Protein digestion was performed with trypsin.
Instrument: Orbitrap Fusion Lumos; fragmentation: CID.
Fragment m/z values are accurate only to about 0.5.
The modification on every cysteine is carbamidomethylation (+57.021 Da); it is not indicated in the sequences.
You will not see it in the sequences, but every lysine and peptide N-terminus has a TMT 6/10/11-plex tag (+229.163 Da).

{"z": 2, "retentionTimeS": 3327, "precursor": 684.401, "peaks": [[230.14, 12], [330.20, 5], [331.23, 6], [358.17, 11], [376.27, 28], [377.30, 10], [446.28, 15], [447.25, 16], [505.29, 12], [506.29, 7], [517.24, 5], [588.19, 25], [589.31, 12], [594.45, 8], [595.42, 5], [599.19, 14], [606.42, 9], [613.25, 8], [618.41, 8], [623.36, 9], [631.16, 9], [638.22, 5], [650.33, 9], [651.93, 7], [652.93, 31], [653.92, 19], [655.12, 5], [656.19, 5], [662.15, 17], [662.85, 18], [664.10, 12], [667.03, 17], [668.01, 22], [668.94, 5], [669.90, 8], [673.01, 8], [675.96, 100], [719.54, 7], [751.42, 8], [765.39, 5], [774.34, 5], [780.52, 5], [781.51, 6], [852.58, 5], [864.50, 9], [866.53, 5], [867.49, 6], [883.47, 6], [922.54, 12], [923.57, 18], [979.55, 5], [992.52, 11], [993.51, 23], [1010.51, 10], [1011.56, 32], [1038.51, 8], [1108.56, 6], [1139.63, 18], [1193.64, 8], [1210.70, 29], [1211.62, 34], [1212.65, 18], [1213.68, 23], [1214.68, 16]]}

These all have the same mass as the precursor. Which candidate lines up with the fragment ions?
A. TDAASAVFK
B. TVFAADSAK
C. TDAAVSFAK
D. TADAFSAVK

C

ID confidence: 99%
Fragment annotation: b1 (331.23), y1-H2O (358.17), y1 (376.27), y1 isotope (377.30), b2 (446.28), y2 (447.25), b3 (517.24), b4 (588.19), b4 isotope (589.31), y3 (594.45), b6 (774.34), y5 (780.52), y7 (922.54), b8 (992.52)